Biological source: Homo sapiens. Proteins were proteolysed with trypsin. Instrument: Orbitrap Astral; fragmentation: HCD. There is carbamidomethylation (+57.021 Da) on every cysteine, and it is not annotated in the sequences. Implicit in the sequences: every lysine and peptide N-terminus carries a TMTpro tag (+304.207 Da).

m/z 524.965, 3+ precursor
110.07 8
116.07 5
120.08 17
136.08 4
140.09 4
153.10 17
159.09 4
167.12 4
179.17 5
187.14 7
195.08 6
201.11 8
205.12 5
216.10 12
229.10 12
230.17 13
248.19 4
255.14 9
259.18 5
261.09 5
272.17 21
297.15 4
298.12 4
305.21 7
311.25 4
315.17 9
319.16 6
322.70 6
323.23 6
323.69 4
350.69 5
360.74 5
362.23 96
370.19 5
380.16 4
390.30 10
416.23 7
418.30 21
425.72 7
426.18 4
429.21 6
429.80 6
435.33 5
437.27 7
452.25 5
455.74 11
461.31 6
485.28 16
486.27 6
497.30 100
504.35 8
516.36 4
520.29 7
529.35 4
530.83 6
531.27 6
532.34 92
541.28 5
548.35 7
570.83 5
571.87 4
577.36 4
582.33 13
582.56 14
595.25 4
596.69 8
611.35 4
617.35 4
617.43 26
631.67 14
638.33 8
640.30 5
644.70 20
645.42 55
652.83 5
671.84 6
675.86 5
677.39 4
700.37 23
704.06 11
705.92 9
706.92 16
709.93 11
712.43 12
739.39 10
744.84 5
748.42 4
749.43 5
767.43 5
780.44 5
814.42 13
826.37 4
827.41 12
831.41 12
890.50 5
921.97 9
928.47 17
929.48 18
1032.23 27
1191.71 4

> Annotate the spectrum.
| m/z | ion |
|---|---|
| 255.14 | y(2)-NH3 |
| 272.17 | y(2) |
| 305.21 | whole tag |
| 350.69 | y(6)^2+ |
| 390.30 | a(1) |
| 418.30 | b(1) |
| 429.21 | internal-SQVN |
| 455.74 | y(8)-H2O^2+ |
| 485.28 | y(4) |
| 504.35 | a(2) |
| 532.34 | b(2) |
| 617.43 | a(3) |
| 645.42 | b(3) |
| 700.37 | y(6) |
| 831.41 | y(7) |
| 928.47 | y(8) |
| 929.48 | y(8) isotope |

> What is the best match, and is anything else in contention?
  LNIPMSQVNPR, very high, 99%

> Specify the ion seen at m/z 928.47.
m/z 928.47 is labelled y(8), which refers to the last 8 residues (PMSQVNPR), charge 1+.

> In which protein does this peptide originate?
Sodium/potassium-transporting ATPase subunit alpha-2 (ATP1A2, P50993), residues 645 to 655.